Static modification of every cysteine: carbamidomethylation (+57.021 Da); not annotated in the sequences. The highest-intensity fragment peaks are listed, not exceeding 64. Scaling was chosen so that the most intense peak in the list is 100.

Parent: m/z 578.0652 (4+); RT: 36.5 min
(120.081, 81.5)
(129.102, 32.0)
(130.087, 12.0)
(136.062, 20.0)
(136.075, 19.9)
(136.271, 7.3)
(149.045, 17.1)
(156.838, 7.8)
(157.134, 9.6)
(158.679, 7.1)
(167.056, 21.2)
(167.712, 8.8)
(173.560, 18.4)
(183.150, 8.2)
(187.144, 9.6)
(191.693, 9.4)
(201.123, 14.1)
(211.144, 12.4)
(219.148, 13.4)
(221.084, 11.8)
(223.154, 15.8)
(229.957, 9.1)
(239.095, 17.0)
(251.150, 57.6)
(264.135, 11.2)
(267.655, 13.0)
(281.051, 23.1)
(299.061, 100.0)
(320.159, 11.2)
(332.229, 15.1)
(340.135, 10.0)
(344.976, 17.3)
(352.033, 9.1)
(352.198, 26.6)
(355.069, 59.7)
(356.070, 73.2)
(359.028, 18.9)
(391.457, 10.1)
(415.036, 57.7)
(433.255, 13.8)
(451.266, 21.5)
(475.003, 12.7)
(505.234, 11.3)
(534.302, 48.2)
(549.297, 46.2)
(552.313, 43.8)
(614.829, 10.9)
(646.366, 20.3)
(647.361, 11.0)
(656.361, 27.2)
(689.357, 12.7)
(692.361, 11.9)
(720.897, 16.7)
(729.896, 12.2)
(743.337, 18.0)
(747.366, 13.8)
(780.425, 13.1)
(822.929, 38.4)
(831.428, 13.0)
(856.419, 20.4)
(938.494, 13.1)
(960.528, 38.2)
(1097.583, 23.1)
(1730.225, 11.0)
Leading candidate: HLTVTIDAFTIHNSLWQGKK
Chance of being right: 0.99
Mods: none; Precursor mass error: -0.5 ppm; Explained intensity: 46%; Backbone bonds with an ion: 12 of 19; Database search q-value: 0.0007; Precursor neutral mass: 2308.232 Da; Order not fixed by the main ion series: H1-L2, T10-I11, N13-L15, W16-Q17, G18-K20
Peak annotations:
332.229	y3
646.366	y5
960.528	y8
1097.583	y9
549.297	y9++
656.361	y11++
729.896	y12++
822.929	y14++
251.150	b2
352.198	b3
451.266	b4
552.313	b5
780.425	b7
129.102	y1-H2O
130.087	y1-NH3
647.361	y11-H2O++
720.897	y12-H2O++
433.255	b4-H2O
534.302	b5-H2O
267.655	b5-H2O++
223.154	a2
201.123	internal-TV
320.159	internal-AFT
120.081	Imm-F

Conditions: Proteins were proteolysed with trypsin. Instrument used: Orbitrap Fusion.